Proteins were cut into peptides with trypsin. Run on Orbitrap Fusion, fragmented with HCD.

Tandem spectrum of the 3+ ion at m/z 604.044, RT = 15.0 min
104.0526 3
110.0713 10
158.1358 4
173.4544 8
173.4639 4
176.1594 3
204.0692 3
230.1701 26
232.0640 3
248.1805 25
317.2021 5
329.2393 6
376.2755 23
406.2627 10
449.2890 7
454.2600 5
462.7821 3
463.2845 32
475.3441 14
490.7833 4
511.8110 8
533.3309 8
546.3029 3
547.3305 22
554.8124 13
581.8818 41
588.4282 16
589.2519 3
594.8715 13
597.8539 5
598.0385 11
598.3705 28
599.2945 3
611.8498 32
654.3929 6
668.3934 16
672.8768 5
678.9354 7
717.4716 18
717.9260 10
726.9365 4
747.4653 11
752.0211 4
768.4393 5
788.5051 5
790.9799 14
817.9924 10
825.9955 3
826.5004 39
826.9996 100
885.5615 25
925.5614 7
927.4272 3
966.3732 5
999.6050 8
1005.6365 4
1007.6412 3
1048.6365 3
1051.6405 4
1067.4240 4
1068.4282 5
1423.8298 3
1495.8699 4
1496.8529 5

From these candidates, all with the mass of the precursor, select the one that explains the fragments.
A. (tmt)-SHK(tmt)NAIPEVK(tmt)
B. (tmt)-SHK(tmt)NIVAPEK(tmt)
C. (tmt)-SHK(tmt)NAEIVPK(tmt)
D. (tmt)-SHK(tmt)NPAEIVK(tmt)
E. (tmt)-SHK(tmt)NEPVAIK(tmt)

D, (tmt)-SHK(tmt)NPAEIVK(tmt).

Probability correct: 0.99
Fragment annotation: y1+ = 376.2755; y2+ = 475.3441; y3+ = 588.4282; y4+ = 717.4716; y5+ = 788.5051; y6+ = 885.5615; y7+ = 999.6050; y8++ = 678.9354; y9++ = 747.4653; b1+ = 317.2021; b2+ = 454.2600; b3++ = 406.2627; b4+ = 925.5614; b4++ = 463.2845; b5++ = 511.8110; b6++ = 547.3305; b7++ = 611.8498; b8++ = 668.3934; b9++ = 717.9260; prec-H2O+++ = 598.0385; prec-NH3+++ = 598.3705; Imm-H = 110.0713; cleaved tag = 230.1701